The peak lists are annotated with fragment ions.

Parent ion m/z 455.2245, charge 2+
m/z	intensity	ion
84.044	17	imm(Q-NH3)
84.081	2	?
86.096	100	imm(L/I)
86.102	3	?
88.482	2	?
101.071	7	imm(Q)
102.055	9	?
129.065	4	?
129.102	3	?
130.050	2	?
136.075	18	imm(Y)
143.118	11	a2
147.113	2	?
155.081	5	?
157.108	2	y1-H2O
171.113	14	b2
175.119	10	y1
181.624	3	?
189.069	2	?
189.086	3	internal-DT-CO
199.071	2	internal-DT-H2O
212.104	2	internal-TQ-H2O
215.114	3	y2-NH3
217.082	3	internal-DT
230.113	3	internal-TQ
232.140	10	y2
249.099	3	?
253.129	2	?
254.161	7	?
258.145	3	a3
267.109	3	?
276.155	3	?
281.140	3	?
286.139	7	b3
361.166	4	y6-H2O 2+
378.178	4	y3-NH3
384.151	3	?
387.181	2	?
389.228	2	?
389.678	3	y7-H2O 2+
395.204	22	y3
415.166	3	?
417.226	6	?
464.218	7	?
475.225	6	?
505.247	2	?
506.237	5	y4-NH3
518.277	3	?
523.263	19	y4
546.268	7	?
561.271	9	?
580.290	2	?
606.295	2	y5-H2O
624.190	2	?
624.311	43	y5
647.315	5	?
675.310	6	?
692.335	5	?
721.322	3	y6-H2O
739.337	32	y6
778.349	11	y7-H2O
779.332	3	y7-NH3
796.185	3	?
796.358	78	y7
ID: LGDTQYGR (0.99)
Calculated monoisotopic mass: 908.4352 Da
Matched intensity: 77%
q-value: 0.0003
Protein match: Probable NADH dehydrogenase [ubiquinone] 1 alpha subcomplex subunit 12 (At3g03100, Q9M9M9)
Species: Arabidopsis thaliana
Observed mass: 908.434 Da

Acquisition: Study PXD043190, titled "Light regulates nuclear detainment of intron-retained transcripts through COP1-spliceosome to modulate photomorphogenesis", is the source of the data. This sample is of Arabidopsis thaliana origin. Sample details: genotype: DCS2 overexpression (YFP tag); treatment: immunoprecipitation bait DCS2 (YFP tag). The enzyme used for digestion was trypsin. Fragmentation was carried out by HCD, with Orbitrap Fusion as the instrument.